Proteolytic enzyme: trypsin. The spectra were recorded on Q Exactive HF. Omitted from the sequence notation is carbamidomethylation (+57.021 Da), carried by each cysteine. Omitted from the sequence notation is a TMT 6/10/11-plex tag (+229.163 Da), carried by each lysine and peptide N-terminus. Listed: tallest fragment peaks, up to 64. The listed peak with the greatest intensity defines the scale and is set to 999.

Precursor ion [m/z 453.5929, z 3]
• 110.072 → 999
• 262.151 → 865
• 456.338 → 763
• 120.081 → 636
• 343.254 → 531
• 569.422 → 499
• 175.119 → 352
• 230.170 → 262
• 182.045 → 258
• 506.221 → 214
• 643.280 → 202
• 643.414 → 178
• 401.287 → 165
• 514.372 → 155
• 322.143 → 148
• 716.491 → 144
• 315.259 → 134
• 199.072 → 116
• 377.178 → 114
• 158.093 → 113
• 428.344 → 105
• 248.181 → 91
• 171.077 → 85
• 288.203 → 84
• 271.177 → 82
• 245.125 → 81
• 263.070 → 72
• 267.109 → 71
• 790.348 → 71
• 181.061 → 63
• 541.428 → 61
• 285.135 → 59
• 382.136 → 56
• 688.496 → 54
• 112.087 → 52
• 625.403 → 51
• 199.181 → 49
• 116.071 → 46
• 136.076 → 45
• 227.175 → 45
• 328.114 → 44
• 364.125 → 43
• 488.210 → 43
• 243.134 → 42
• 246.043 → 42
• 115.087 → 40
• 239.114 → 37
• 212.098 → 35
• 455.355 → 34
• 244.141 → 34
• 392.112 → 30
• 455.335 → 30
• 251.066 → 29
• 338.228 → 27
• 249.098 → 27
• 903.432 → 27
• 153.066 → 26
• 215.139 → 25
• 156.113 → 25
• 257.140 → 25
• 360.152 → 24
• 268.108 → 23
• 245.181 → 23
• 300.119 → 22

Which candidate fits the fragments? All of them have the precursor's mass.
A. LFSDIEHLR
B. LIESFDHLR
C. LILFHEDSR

C: LILFHEDSR.

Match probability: 0.99
Ions assigned: 175.119 (y1) | 262.151 (y2) | 377.178 (y3) | 506.221 (y4) | 643.280 (y5) | 322.143 (y5^2) | 790.348 (y6) | 903.432 (y7) | 343.254 (b1) | 456.338 (b2) | 569.422 (b3) | 716.491 (b4) | 158.093 (y1-NH3) | 244.141 (y2-H2O) | 245.125 (y2-NH3) | 360.152 (y3-NH3) | 488.210 (y4-H2O) | 315.259 (a1) | 428.344 (a2) | 541.428 (a3) | 688.496 (a4) | 199.181 (internal IL-CO) | 227.175 (internal IL) | 239.114 (internal HE-CO) | 249.098 (internal HE-H2O) | 257.140 (internal FH-CO) | 267.109 (internal HE) | 285.135 (internal FH) | 364.125 (internal HED-H2O) | 382.136 (internal HED) | 110.072 (imm. H) | 112.087 (imm. R-NH3) | 120.081 (imm. F) | 230.170 (tag ion)